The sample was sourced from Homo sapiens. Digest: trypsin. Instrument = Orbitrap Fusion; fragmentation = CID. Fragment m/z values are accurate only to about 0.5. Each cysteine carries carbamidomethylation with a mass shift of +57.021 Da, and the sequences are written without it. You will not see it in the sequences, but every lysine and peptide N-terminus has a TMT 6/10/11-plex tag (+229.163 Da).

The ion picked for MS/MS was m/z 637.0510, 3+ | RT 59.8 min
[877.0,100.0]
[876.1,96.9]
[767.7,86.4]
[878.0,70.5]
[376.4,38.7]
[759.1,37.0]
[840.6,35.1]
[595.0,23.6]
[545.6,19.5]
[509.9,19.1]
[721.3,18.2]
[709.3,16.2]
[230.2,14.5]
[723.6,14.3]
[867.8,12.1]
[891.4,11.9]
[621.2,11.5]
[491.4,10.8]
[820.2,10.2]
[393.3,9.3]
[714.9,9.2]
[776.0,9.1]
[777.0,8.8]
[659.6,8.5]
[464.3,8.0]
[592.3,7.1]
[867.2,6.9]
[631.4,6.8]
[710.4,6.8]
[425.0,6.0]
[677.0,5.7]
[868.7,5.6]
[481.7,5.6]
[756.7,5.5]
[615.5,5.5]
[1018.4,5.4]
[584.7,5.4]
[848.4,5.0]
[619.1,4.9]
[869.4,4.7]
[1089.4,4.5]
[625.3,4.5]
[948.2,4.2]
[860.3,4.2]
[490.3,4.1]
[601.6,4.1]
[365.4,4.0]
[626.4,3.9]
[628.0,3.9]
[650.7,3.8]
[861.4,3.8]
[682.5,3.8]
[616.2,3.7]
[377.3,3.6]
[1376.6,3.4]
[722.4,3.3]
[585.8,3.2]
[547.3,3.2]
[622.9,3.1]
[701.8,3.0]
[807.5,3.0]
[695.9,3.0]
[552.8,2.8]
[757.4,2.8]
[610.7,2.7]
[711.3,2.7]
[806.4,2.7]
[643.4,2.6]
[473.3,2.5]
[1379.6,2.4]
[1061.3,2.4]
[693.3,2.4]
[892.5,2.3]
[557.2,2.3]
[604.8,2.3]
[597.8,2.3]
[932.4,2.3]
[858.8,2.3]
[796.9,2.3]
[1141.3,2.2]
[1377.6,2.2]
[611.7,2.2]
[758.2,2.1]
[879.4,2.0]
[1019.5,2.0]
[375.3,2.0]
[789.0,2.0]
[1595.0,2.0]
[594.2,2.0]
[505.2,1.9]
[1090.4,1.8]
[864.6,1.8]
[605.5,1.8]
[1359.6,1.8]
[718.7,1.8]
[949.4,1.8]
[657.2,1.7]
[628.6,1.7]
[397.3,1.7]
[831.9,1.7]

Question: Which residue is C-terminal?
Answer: Lysine, i.e. K.

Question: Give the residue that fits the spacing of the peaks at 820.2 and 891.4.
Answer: The distance between the peaks is 71.2, which fits the residue mass of alanine (A), 71.0.

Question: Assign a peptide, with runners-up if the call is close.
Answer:
1. YAQEVAGLKDK	near certain, 99%

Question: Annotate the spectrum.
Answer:
y1: 376.4
y1 isotope: 377.3
b1: 393.3
b2: 464.3
y2-H2O: 473.3
y2: 491.4
y5(2+): 509.9
y6(2+): 545.6
b3: 592.3
y7(2+): 595.0
y8(2+): 659.6
y9-H2O(2+) or y9-NH3(2+): 714.9
b4: 721.3
b4 isotope: 722.4
y9(2+): 723.6
y10(2+): 759.1
b10(2+): 767.7
b5: 820.2
b6: 891.4
b6 isotope: 892.5

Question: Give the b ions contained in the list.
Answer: b1, b2, b3, b4, b5, b6 and b10.

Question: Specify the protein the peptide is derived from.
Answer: CAP-Gly domain-containing linker protein 2 (CLIP2, Q9UDT6), residues 588 to 598.